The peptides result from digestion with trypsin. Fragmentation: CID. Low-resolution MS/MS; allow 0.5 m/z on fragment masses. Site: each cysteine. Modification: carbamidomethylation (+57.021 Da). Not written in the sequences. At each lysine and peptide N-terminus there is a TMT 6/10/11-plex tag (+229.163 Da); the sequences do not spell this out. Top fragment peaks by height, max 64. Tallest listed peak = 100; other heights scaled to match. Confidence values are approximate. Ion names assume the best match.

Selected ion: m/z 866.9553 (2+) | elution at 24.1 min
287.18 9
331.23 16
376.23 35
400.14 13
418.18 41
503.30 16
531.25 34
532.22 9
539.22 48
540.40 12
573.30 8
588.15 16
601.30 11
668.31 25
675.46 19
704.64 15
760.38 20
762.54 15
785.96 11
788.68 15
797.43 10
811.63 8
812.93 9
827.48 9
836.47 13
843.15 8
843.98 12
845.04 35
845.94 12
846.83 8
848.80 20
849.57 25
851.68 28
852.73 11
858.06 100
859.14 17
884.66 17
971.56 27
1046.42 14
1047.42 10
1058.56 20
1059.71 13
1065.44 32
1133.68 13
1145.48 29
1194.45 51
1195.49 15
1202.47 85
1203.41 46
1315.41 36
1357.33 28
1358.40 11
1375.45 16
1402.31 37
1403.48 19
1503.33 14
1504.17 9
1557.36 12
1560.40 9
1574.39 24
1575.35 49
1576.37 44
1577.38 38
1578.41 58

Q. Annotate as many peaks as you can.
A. y1 +K (376.23); y2 +Y (539.22); y3 +E (668.31); y4 +E (797.43); y6 +SS (971.56); y7 +S (1058.56); y8 +S (1145.48); y8²⁺ (573.30); y9 +G (1202.47); y10 +I (1315.41); b1 +T (331.23); b2 +S (418.18); b3 +I (531.25); b4 +G (588.15); b5 +S (675.46); b9 (1065.44); b10 +E (1194.45); b2-H2O (400.14); a3 (503.30); prec-H2O²⁺ (858.06); b3+i (532.22); y2+i (540.40); y7+i (1059.71); b10+i (1195.49); y9+i (1203.41)

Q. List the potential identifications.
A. TSIGSSSSEEYK
Estimated confidence: very high

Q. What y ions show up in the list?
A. y1, y2, y3, y4, y6, y7, y8, y9 and y10.